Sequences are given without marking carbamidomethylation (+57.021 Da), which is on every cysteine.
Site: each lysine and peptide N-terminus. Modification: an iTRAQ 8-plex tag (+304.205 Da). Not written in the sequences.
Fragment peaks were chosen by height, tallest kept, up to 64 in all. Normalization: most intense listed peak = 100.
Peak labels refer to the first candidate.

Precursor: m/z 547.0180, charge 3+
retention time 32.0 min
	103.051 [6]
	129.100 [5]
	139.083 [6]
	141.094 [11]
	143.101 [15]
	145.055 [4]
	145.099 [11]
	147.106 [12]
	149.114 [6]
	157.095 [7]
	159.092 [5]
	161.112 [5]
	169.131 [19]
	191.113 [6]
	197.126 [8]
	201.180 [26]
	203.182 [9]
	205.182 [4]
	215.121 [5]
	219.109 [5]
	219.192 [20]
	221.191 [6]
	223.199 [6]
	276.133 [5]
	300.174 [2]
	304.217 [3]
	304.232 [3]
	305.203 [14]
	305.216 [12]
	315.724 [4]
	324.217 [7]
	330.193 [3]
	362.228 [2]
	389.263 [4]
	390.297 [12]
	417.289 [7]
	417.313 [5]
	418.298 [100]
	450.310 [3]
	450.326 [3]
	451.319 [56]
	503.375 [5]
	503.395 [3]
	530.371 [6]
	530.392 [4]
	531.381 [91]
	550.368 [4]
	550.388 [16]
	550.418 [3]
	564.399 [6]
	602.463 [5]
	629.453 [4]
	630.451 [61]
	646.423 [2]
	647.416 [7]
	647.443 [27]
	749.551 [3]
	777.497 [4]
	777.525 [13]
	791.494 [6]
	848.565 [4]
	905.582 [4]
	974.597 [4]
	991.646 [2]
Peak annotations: 451.319 y1, 550.388 y2, 647.443 y3, 791.494 y5, 418.298 b1, 531.381 b2, 630.451 b3, 777.525 b4, 848.565 b5, 905.582 b6, 974.597 b7-H2O, 602.463 a3, 276.133 internal FAG, 305.216 cleaved tag
Candidates:
1. IIVFAGSPVK, 99%
Modifications: only the fixed ones
Elemental formula: C64[13C]14H131N17[15N]2O18
Theoretical neutral mass: 1638.0330 Da
Precursor mass error: -0.5 ppm
Explained intensity: 55%
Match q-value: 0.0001
Source protein: 26S proteasome non-ATPase regulatory subunit 4 homolog (Ahy_A01g003961, A0A445EUE2)
Protein positions: 110-119
Protein's organism: Arachis hypogaea
Order taken from the database: none

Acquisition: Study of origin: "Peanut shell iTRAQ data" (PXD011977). The sample under study is from Arachis hypogaea. Sample conditions: run type: fraction series; material: shell; extract: high-pH reversed-phase peptide fraction; itraq channels: mixed treatment conditions. The proteins underwent trypsin digestion. The instrument in this experiment was TripleTOF 5600.